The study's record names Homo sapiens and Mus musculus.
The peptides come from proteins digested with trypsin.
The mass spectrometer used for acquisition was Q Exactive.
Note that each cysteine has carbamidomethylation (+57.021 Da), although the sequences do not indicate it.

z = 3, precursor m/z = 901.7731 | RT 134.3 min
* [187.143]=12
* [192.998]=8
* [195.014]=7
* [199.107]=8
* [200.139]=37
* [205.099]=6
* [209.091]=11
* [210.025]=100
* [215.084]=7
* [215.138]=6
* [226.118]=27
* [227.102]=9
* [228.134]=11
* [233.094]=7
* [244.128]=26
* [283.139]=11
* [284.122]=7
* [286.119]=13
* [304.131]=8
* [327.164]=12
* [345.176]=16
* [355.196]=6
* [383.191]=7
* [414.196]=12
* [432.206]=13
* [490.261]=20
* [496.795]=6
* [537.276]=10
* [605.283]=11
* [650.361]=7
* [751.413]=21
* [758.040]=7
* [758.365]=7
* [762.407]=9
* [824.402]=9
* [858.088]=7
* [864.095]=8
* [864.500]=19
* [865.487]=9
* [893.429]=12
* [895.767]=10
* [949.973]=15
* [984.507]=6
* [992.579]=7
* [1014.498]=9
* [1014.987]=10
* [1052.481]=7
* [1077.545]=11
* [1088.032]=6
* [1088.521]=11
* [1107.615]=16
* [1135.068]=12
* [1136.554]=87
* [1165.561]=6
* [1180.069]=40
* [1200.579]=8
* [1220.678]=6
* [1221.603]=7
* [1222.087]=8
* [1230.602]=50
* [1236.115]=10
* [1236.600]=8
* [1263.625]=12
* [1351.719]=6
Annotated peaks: 490.261 y4; 605.283 y5; 893.429 y14²⁺; 949.973 y15²⁺; 1014.498 y16²⁺; 1088.032 y17²⁺; 1136.554 y18²⁺; 1180.069 y19²⁺; 1230.602 y20²⁺; 244.128 b2; 345.176 b3; 432.206 b4; 1222.087 y20-NH3²⁺; 226.118 b2-H2O; 227.102 b2-NH3; 327.164 b3-H2O; 414.196 b4-H2O; 895.767 prec-H2O³⁺
Ranked matches:
- DKTSPFELYQFFVRQPDDSVER, good, 90%
Modified residues: none; Calculated monoisotopic mass: 2702.2976 Da; Bonds covered: 9 of 21; From protein: Tyrosine--tRNA ligase, mitochondrial (YARS2, Q9Y2Z4); Observed mass: 2702.297 Da; Order taken from the database: D1-K2, Y9-D17, S19-R22
Likely co-fragmented peptide: MTAMDNASKNASEMIDKLTLTFNR, charge 3, m/z 901.44; its peaks: 233.094 b2; 304.131 b3; 537.276 y4; 650.361 y5; 751.413 y6; 1107.615 y9